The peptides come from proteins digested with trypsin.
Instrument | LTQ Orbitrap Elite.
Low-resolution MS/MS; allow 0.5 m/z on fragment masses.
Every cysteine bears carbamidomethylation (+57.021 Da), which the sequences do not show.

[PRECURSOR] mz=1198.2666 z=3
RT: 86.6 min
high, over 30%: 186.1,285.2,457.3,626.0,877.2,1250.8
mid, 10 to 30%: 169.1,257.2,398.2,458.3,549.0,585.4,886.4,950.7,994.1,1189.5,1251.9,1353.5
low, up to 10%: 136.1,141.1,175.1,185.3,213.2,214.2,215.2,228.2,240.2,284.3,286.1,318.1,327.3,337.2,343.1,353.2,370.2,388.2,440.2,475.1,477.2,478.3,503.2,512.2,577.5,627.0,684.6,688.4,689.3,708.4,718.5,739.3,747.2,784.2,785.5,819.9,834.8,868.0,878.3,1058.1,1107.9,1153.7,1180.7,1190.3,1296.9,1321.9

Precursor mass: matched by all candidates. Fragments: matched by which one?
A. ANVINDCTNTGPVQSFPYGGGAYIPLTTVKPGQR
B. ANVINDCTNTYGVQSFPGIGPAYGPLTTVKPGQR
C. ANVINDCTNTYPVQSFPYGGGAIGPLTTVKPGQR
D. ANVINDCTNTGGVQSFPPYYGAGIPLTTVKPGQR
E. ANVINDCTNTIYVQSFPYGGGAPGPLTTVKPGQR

E
Count of matched b and y ions: 14 for A, 16 for B, 16 for C, 14 for D and 27 for E.

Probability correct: 99%
What each peak is: 136.1 [immonium Y]; 169.1 [b2-NH3]; 175.1 [y1]; 186.1 [b2]; 257.2 [a3]; 285.2 [b3]; 398.2 [b4]; 440.2 [y4-NH3]; 457.3 [y4]; 458.3 [y4 isotope]; 512.2 [b5]; 549.0 [y10²⁺]; 577.5 [y11²⁺]; 585.4 [y5]; 626.0 [y12²⁺]; 718.5 [y15²⁺]; 785.5 [y7]; 877.2 [y18²⁺]; 886.4 [y8]; 950.7 [y19²⁺]; 994.1 [y20²⁺]; 1058.1 [y21²⁺]; 1153.7 [y11]; 1189.5 [y23²⁺]; 1250.8 [y12]; 1251.9 [y12 isotope]; 1321.9 [y13]; 1353.5 [y26²⁺]